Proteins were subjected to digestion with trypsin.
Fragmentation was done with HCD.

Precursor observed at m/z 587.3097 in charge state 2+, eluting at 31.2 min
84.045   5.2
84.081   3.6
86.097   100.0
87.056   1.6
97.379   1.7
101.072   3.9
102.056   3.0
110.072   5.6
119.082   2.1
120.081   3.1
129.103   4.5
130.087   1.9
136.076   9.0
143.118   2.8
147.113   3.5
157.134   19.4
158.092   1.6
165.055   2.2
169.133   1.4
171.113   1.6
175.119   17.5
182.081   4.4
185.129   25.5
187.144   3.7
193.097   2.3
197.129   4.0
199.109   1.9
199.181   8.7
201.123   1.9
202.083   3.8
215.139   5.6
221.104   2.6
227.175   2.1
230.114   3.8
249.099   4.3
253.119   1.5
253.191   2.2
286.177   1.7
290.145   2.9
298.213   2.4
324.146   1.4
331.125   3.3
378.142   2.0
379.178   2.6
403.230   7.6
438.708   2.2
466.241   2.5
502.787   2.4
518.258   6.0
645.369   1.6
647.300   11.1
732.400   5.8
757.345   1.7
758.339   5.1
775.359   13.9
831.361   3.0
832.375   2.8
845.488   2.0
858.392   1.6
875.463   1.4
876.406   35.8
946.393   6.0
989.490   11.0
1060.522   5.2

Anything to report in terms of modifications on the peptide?
No, nothing to report.

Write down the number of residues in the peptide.
Peptide length = 10 residues.

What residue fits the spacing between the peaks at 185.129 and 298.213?
The match is leucine or isoleucine (L/I): gap 113.084, residue mass 113.084.

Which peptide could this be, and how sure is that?
LAITQEDIDR
ID confidence: secure

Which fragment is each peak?
- 86.097: L/I immonium
- 876.406: y7+
- 185.129: b2+
- 157.134: a2+
- 175.119: y1+
- 775.359: y6+
- 647.300: y5+
- 989.490: y8+
- 403.230: y3+
- 518.258: y4+
- 215.139: internal IT
- 84.045: E-H2O immonium
- 1060.522: y9+
- 758.339: y6-NH3+
- 197.129: internal IT-H2O
- 101.072: Q immonium
- 230.114: internal TQ
- 187.144: internal IT-CO
- 102.056: E immonium
- 290.145: y2+
- 379.178: y6-H2O++
- 298.213: b3+
- 438.708: y7++
- 286.177: internal AIT
- 757.345: y6-H2O+
- 858.392: y7-H2O+
- 158.092: y1-NH3+

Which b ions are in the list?
b2 and b3.

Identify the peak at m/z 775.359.
What appears at m/z 775.359 is y6+, namely the last 6 residues (QEDIDR), charge 1+.